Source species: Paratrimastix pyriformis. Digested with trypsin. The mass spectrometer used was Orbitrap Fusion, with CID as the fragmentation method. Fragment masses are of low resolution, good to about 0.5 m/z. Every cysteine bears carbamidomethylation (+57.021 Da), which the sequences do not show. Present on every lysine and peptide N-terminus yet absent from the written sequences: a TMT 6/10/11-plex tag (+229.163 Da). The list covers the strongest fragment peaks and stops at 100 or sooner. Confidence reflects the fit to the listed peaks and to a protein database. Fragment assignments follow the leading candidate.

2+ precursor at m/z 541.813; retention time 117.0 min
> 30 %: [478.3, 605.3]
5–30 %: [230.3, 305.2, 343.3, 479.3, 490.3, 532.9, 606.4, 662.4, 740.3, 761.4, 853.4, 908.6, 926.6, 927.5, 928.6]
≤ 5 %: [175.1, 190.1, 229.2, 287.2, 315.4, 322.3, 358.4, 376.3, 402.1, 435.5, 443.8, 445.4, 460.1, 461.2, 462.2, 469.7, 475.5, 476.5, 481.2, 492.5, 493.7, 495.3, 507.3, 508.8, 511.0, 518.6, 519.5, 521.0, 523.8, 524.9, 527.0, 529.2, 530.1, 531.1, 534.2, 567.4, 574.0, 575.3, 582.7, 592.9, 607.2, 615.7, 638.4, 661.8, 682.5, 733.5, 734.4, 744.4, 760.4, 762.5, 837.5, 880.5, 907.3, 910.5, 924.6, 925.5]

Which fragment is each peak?
* 175.1 = y1
* 478.3 = y4
* 740.3 = y6
* 343.3 = b1
* 490.3 = b2
* 605.3 = b3
* 662.4 = b4
* 761.4 = b5
* 908.6 = b6
* 305.2 = y2-NH3
* 733.5 = a5
* 880.5 = a6
* 532.9 = prec-H2O 2+
* 479.3 = y4 iso1
* 606.4 = b3 iso1
* 762.5 = b5 iso1

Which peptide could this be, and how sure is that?
LFDGVFR - near certain, 99%

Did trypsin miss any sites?
There are none.

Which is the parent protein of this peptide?
DnaJ subfamily C member 2 (PAPYR_7162, A0ABQ8UIU4), residues 568 to 574.

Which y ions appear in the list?
y1, y4 and y6.